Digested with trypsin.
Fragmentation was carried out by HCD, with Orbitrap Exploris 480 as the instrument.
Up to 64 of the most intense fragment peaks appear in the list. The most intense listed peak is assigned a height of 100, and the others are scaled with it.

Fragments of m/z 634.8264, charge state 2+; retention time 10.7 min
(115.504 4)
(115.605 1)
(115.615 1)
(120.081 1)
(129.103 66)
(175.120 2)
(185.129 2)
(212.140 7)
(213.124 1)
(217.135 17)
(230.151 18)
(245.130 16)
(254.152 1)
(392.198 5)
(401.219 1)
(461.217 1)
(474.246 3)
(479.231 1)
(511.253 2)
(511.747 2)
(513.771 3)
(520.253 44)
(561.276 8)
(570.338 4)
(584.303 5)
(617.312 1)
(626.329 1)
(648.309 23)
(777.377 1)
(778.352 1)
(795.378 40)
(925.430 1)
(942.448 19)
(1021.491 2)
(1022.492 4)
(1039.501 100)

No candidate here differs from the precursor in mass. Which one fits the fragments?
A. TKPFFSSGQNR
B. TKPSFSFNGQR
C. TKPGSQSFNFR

It is A, TKPFFSSGQNR.

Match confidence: 99%
Peak identities: 175.12 y1 +R | 474.25 y4 +GQN | 561.28 y5 +S | 648.31 y6 +S | 795.38 y7 +F | 942.45 y8 +F | 1039.50 y9 +P | 520.25 y9^2 | 584.30 y10^2 +K | 230.15 b2 +TK | 778.35 y7-NH3 | 1021.49 y9-H2O | 511.25 y9-H2O^2 | 212.14 b2-H2O | 213.12 b2-NH3 | 217.14 int PF-CO | 245.13 int PF | 392.20 int PFF | 479.23 int PFFS | 120.08 immonium F